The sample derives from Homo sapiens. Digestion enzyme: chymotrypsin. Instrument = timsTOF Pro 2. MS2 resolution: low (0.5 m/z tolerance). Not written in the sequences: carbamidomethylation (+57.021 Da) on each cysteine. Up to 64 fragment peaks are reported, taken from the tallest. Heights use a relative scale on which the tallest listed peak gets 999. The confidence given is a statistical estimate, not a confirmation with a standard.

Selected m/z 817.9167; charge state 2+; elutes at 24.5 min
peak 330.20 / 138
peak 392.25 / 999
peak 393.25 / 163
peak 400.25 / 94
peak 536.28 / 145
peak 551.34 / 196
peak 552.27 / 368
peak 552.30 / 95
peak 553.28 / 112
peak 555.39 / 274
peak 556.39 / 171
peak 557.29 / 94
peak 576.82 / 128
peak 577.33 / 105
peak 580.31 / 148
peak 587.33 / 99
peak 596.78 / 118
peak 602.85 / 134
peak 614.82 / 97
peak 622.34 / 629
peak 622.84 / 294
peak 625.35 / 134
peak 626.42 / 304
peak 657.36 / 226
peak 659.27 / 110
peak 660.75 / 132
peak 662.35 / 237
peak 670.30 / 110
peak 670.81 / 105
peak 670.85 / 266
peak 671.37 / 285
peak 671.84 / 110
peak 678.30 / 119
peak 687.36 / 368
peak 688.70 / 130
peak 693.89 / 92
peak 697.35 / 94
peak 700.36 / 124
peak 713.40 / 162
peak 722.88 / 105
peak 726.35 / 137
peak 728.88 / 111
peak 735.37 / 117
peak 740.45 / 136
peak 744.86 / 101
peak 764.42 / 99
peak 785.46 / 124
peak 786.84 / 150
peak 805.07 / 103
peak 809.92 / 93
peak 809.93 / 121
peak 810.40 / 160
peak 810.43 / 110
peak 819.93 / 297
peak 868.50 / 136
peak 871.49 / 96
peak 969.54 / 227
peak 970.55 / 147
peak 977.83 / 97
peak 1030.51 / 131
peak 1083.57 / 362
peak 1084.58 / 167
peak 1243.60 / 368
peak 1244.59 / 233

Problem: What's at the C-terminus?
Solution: Tyrosine, Y.

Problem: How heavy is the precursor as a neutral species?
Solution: 1633.819 Da, i.e. (m/z − 1.00728) × 2.

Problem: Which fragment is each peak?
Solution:
* 392.25 = y3 +PLY
* 552.27 = y4 +C
* 555.39 = b5
* 626.42 = b6 +A
* 740.45 = b7 +N
* 868.50 = b8 +Q
* 969.54 = b9 +T
* 1083.57 = b10 +N
* 1243.60 = b11 +C
* 622.34 = b11 2+
* 393.25 = y3 M+1
* 970.55 = b9 M+1
* 1084.58 = b10 M+1
* 1244.59 = b11 M+1

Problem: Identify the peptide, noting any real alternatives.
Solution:
  RAITIANQTNCPLY (confidence 99%)

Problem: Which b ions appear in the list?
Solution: b5, b6, b7, b8, b9, b10 and b11.

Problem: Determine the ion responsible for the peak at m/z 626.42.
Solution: m/z 626.42 is assigned as b6, that is, the first 6 residues (RAITIA), charge 1+.